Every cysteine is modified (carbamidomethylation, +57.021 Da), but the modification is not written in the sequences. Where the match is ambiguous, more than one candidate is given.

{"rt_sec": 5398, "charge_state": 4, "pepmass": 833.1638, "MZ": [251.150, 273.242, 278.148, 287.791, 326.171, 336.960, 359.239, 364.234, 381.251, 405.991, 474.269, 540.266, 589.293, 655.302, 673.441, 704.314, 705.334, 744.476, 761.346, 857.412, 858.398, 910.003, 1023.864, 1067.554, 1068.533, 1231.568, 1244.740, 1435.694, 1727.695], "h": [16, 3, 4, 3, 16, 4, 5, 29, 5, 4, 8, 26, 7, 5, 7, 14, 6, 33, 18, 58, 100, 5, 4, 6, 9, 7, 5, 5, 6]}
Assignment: LHIPIVAPLDTNCDPDLVDYPIPGN[Deamidated]DDAIR
Assignment confidence: very likely, 85%
Elemental formula: C147H229N37O49S
Monoisotopic mass: 3328.6286 Da
Precursor mass error: -0.7 ppm
Backbone bonds with an ion: 11 of 29
From protein: Small ribosomal subunit protein uS2 (rpsB, P56009)
Organism: Helicobacter pylori
Measured neutral mass: 3328.626 Da
Order taken from the database: L1-H2, P4-V6, P8-Y20, P21-I22, A28-R30
Explained peaks: 251.150 (b2), 326.171 (int(PLD)), 359.239 (y3), 364.234 (b3), 381.251 (int(PIVA)), 474.269 (y4), 540.266 (int(PDLVD)), 589.293 (y5), 673.441 (b6), 704.314 (y6), 744.476 (b7), 761.346 (y7), 858.398 (y8), 1068.533 (y10)

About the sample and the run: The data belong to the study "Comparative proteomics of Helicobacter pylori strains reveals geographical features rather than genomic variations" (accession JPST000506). Sample details: organism: Helicobacter pylori. Peptides were generated by digestion with trypsin.